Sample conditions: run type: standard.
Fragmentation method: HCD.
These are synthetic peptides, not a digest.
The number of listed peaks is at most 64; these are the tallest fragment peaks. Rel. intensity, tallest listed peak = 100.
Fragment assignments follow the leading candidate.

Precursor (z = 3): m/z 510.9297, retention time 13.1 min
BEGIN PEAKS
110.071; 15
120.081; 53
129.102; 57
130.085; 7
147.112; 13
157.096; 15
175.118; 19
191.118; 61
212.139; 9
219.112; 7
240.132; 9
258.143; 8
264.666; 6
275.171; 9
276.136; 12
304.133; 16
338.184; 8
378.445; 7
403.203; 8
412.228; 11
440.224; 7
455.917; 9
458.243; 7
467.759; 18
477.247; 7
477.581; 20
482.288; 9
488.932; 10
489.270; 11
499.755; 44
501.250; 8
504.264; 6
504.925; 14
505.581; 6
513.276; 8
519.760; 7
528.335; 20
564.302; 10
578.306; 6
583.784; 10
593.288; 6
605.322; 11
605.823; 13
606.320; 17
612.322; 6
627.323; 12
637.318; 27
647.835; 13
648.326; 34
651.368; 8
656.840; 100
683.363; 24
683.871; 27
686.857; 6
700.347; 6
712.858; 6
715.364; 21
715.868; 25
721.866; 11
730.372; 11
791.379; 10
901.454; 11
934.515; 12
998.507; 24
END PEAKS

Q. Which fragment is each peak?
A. 147.112 is y1, 275.171 is y2, 412.228 is y3, 513.276 is y4, 627.323 is y5, 606.320 is y10^2+, 656.840 is y11^2+, 730.372 is y12^2+, 219.112 is b2, 791.379 is b7, 129.102 is y1-H2O, 130.085 is y1-NH3, 258.143 is y2-NH3, 647.835 is y11-H2O^2+, 648.326 is y11-NH3^2+, 721.866 is y12-NH3^2+, 501.250 is b9-NH3^2+, 191.118 is a2, 504.925 is parent-H2O^3+, 110.071 is immonium H, 120.081 is immonium F

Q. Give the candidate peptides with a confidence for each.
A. AFTNRSNLNTHQK (confident)

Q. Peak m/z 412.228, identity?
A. At m/z 412.228: y3, corresponding to the last 3 residues (HQK), charge 1+.